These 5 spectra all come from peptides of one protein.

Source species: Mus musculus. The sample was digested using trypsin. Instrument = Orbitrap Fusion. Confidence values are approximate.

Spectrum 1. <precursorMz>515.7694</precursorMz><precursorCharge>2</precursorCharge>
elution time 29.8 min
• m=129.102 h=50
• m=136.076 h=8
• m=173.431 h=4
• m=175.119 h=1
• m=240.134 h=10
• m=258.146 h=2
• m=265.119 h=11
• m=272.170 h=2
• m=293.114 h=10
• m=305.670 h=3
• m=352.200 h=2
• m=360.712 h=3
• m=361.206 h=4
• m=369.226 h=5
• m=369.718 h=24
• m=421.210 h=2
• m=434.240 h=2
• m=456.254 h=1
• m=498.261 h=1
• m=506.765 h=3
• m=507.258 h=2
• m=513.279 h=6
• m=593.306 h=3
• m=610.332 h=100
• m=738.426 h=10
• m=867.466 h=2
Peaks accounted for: 175.119 -> y1; 272.170 -> y2; 369.226 -> y3; 456.254 -> y4; 513.279 -> y5; 610.332 -> y6; 305.670 -> y6^2; 738.426 -> y7; 369.718 -> y7^2; 867.466 -> y8; 434.240 -> y8^2; 293.114 -> b2; 421.210 -> b3; 352.200 -> y3-NH3; 593.306 -> y6-NH3; 360.712 -> y7-H2O^2; 361.206 -> y7-NH3^2; 265.119 -> a2; 506.765 -> p-H2O^2; 507.258 -> p-NH3^2; 240.134 -> int EK-H2O; 258.146 -> int EK; 136.076 -> Imm-Y
Best match: YEKPGSPPR
Assignment confidence: 0.99

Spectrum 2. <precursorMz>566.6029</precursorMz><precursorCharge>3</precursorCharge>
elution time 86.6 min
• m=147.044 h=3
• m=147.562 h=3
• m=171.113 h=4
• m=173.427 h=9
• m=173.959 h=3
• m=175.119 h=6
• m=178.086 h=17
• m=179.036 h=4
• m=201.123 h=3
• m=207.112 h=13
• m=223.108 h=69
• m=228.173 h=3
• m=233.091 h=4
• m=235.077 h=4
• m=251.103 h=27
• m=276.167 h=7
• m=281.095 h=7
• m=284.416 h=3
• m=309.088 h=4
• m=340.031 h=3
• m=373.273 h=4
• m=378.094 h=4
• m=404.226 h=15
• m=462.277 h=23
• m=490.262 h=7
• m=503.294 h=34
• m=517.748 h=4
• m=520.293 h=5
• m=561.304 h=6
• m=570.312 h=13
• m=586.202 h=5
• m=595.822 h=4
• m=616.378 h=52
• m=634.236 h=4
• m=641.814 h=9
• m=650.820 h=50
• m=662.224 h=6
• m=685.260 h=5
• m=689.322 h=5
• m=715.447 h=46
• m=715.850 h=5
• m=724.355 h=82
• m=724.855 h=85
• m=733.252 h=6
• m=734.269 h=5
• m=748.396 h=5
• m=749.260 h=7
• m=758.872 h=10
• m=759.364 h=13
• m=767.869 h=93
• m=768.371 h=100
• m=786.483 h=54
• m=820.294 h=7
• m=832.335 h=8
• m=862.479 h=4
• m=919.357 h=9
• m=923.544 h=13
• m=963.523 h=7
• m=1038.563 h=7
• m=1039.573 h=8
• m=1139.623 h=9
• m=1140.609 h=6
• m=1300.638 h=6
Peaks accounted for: 175.119 -> y1; 276.167 -> y2; 404.226 -> y3; 503.294 -> y4; 616.378 -> y5; 715.447 -> y6; 786.483 -> y7; 923.544 -> y8; 462.277 -> y8^2; 1038.563 -> y9; 1139.623 -> y10; 570.312 -> y10^2; 1300.638 -> y11; 650.820 -> y11^2; 724.355 -> y12^2; 767.869 -> y13^2; 251.103 -> b2; 561.304 -> y10-H2O^2; 641.814 -> y11-H2O^2; 758.872 -> y13-H2O^2; 759.364 -> y13-NH3^2; 233.091 -> b2-H2O; 223.108 -> a2; 171.113 -> int AV; 281.095 -> int FC(+58.01)-CO; 309.088 -> int FC(+58.01); 378.094 -> int C(+58.01)TD; 724.855 -> y12^2 iso1; 768.371 -> y13^2 iso1; 1039.573 -> y9 iso1
Best match: YSFC(+58.01)TDHAVLVQTR
Assignment confidence: 0.99

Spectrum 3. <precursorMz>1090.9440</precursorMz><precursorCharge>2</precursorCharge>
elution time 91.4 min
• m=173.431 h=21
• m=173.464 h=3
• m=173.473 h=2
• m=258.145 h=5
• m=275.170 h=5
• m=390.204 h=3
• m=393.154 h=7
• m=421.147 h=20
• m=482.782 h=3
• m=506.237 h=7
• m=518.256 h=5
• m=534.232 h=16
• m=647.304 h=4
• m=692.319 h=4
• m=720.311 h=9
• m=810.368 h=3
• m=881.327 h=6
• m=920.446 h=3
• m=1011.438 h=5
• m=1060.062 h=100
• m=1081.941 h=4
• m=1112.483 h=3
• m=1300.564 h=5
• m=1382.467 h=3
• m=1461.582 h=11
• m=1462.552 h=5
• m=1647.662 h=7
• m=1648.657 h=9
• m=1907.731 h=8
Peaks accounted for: 275.170 -> y2; 390.204 -> y3; 518.256 -> y4; 647.304 -> y5; 810.368 -> y6; 1011.438 -> y8; 1112.483 -> y9; 1300.564 -> y11; 1461.582 -> y12; 1647.662 -> y13; 421.147 -> b4; 534.232 -> b5; 720.311 -> b6; 881.327 -> b7; 258.145 -> y2-NH3; 393.154 -> a4; 506.237 -> a5; 692.319 -> a6; 1081.941 -> p-H2O^2; 1648.657 -> y13 iso1
Best match: (-17.03)-QDGHLWC(+58.01)STTSNYEQDQK
Assignment confidence: 0.99

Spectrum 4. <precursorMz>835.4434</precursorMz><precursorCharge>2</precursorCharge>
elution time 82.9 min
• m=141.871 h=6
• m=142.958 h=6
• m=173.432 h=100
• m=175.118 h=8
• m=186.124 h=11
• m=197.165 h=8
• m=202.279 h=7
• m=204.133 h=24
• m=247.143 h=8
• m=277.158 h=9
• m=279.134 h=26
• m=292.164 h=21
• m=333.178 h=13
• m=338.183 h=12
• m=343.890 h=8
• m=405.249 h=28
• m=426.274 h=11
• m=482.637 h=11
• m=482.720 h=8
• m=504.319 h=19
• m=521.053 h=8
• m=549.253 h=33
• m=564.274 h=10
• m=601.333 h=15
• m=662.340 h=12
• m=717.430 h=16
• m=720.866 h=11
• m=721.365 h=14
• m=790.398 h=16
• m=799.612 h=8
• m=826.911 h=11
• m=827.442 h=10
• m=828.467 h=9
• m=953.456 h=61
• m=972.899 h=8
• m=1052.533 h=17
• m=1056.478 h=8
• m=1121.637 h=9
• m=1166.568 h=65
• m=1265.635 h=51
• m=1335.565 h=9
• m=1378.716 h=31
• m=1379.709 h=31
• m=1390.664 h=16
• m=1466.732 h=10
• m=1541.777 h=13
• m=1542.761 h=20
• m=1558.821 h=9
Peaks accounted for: 204.133 -> y2; 333.178 -> y3; 549.253 -> y5; 662.340 -> y6; 790.398 -> y7; 953.456 -> y8; 1052.533 -> y9; 1166.568 -> y10; 1265.635 -> y11; 1378.716 -> y12; 1541.777 -> y13; 292.164 -> b2; 405.249 -> b3; 504.319 -> b4; 717.430 -> b6; 1121.637 -> b9; 1466.732 -> b12; 186.124 -> y2-H2O; 601.333 -> b5-NH3; 426.274 -> int IVNV; 1379.709 -> y12 iso1
Best match: KYIVNVYQISEEGK
Assignment confidence: 0.99

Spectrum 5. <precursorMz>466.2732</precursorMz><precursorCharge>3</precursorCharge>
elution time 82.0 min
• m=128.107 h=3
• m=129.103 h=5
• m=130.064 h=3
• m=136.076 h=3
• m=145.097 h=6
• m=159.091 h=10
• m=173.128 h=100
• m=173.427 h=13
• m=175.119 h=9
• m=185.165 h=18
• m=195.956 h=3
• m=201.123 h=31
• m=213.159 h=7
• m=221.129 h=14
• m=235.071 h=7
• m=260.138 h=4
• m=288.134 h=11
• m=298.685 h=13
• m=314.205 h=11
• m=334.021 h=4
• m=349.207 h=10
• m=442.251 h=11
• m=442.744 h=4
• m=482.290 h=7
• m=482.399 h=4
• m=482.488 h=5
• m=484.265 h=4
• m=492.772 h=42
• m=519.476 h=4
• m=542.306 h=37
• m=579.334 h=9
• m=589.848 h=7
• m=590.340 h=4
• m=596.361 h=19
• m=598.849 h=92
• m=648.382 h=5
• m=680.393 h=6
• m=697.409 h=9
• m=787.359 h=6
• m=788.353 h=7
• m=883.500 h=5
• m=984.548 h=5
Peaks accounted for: 175.119 -> y1; 596.361 -> y5; 298.685 -> y5^2; 697.409 -> y6; 349.207 -> y6^2; 883.500 -> y7; 442.251 -> y7^2; 984.548 -> y8; 492.772 -> y8^2; 542.306 -> y9^2; 598.849 -> y10^2; 648.382 -> y11^2; 201.123 -> b2; 314.205 -> b3; 579.334 -> y5-NH3; 484.265 -> y8-NH3^2; 589.848 -> y10-H2O^2; 590.340 -> y10-NH3^2; 173.128 -> a2; 185.165 -> int VL-CO; 213.159 -> int VL; 260.138 -> int TW-CO; 288.134 -> int TW; 159.091 -> Imm-W
Best match: TVLVTWTPPRAR
Assignment confidence: 0.99

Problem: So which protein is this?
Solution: Fibronectin (Fn1, P11276).